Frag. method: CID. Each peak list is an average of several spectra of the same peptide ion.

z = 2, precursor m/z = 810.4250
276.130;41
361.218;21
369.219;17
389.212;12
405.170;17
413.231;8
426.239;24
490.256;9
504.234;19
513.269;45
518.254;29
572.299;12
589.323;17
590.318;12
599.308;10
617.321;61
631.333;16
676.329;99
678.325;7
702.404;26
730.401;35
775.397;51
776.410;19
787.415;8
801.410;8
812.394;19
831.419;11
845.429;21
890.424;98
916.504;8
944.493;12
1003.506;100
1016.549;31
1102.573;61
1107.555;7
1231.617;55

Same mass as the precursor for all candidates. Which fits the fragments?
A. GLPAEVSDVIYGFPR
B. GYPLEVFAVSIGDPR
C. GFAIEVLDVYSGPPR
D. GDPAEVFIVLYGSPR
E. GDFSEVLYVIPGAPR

GFAIEVLDVYSGPPR, labeled C.

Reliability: very high, 99%
Explained peaks: 369.219: y3 | 426.239: y4 | 513.269: y5 | 676.329: y6 | 775.397: y7 | 890.424: y8 | 1003.506: y9 | 1102.573: y10 | 1231.617: y11 | 276.130: b3 | 389.212: b4 | 518.254: b5 | 617.321: b6 | 730.401: b7 | 845.429: b8 | 944.493: b9 | 1107.555: b10 | 599.308: b6-18 | 361.218: a4 | 490.256: a5 | 589.323: a6 | 702.404: a7 | 916.504: a9 | 801.410: p-18^2 | 405.170: internal YSGP | 413.231: internal AIEV | 590.318: a6+i | 776.410: y7+i